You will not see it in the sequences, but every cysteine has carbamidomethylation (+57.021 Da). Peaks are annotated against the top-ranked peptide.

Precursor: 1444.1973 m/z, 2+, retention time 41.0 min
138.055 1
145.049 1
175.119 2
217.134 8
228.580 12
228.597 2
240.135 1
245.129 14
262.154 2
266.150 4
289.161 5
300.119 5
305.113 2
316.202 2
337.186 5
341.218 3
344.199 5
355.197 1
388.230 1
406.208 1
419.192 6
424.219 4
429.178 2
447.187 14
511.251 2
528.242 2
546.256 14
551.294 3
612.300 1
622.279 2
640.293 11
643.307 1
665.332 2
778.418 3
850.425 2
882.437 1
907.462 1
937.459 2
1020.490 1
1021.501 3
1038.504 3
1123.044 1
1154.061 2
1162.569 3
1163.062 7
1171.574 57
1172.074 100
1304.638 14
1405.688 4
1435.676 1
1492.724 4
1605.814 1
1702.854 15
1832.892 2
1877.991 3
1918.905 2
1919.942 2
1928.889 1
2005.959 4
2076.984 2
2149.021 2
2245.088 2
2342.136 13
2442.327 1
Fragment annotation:
y1 +R: 175.119
y3 +GG: 289.161
y4 +V: 388.230
y5 +Y: 551.294
y6 +N: 665.332
y7 +L: 778.418
y8 +E: 907.462
y9 +N: 1021.501
y11 +PW: 1304.638
y12 +T: 1405.688
y13 +S: 1492.724
y14 +L: 1605.814
y15 +P: 1702.854
y18 +SSE: 2005.959
y19 +A: 2076.984
y21 +PA: 2245.088
y21++: 1123.044
y22 +P: 2342.136
y22++: 1171.574
b3 +SDP: 300.119
b4 +F: 447.187
b5 +V: 546.256
b6 +P: 643.307
b9 +PAA: 882.437
y22-H2O++: 1162.569
y22-NH3++: 1163.062
b4-H2O: 429.178
b5-H2O: 528.242
a4: 419.192
p-NH3++: 1435.676
int PF-CO: 217.134
int PAA: 240.135
int PF: 245.129
int PPA: 266.150
int PPAA: 337.186
int PFV: 344.199
int PPAAS: 424.219
int PPAASS: 511.251
y22++ 13C: 1172.074
Hits: {"SDPFVPPAASSEPLSTPWNELNYVGGR": "confident"}
Monoisotopic mass: 2886.3824 Da
Precursor error: -0.8 ppm
Share of listed intensity explained: 84%
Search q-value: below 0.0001
Protein match: A-kinase anchor protein 8 (AKAP8, O43823)
Residues: 207-233
Taxon: Homo sapiens

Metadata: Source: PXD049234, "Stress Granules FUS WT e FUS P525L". The sample is from Homo sapiens. Experimental condition: material: stress granule immunoprecipitate; genotype: FUS wild type; treatment: anti-GFP pull-down (GFP-G3BP1); stress: sodium arsenite 0.5 mM. The proteins had been digested by trypsin. Note that the data were acquired on Orbitrap Exploris 480 with HCD fragmentation.